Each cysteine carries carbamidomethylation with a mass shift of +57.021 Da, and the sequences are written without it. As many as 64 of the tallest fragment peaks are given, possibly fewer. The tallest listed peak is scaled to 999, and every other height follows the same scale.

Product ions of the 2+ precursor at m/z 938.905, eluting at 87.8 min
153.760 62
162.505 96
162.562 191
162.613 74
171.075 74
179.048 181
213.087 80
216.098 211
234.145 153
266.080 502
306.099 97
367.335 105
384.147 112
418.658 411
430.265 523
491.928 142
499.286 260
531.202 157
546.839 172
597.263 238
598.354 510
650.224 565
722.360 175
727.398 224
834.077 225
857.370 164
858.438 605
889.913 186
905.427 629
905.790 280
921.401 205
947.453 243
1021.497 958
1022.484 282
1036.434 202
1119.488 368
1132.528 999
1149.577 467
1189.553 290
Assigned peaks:
b_3 216.10
y_2 234.15
b_5-H2O 384.15
y_4 430.27
y_5-H3PO4 499.29
b_6 531.20
y_5 597.26
y_6-H3PO4 598.35
y_7-H3PO4 727.40
y_8-H3PO4 858.44
precursor-H3PO4++ 889.91
b_9 921.40
y_9-H3PO4 1021.50
y_9 1119.49
Proposed sequence: SGAADEVQYMEVS(+79.97)PVSK
Certainty: very high
Next best: none in contention
Molecular formula: C76H122N19O32PS
Cleavages seen: 7 of 16
Order not shown by the fragments: S1-A3, A4-E6, V7-Q8, M10-V12, P14-V15, S16-K17

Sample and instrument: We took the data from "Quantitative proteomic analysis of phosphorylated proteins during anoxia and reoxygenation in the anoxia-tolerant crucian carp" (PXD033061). The biological material was derived from Carassius carassius. Sample details: material: brain; extract: phosphopeptides (TiO2 enrichment). Protein cleavage by trypsin. Instrument | Q Exactive.